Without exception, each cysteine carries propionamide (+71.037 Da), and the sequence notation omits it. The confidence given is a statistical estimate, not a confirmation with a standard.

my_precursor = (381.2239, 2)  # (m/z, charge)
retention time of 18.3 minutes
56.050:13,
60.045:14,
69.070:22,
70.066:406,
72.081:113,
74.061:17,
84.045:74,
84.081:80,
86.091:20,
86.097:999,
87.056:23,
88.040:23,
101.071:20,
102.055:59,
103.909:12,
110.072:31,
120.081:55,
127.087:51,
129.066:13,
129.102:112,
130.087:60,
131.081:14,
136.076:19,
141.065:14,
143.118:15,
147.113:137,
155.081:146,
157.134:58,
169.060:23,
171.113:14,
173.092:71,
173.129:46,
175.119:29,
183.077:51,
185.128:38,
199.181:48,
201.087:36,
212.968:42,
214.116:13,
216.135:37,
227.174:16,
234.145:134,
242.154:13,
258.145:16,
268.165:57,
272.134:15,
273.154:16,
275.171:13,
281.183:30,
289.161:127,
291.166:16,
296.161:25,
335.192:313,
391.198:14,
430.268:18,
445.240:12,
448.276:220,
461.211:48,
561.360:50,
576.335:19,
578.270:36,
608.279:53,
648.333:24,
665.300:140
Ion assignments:
immonium S	60.045
immonium T	74.061
immonium E-H2O	84.045
immonium K-NH3	84.081
immonium L/I	86.097
a(1)	102.055
y(1)-H2O	129.102
y(1)-NH3	130.087
y(1)	147.113
int(AI-CO)	157.134
a(2)	173.092
b(2)-H2O	183.077
int(AI)	185.128
int(II-CO)	199.181
b(2)	201.087
y(2)-H2O	216.135
int(II)	227.174
y(2)	234.145
y(5)++	281.183
b(3)-H2O	296.161
y(3)	335.192
y(4)-H2O	430.268
y(4)	448.276
y(5)	561.360
Leading candidate: EAIITSK
Match probability: 98%
Chemical formula: C33H60N8O12
Theoretical neutral mass: 760.4331 Da
Error: +0.2 ppm
Share of listed intensity explained: 60%
Cleavages seen: 5 of 6
Species: Bos taurus
Neutral mass: 760.433 Da
Residues the ladder does not order: E1-A2

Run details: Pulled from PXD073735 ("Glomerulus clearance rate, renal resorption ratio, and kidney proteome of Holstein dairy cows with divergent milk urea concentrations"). Source organism: Bos taurus. The sample: strain: German Holstein; material: kidney cortex and medulla; medium: total mixed ration, 15% crude protein. Protease for the digest: trypsin. For these measurements the instrument was Q Exactive HF.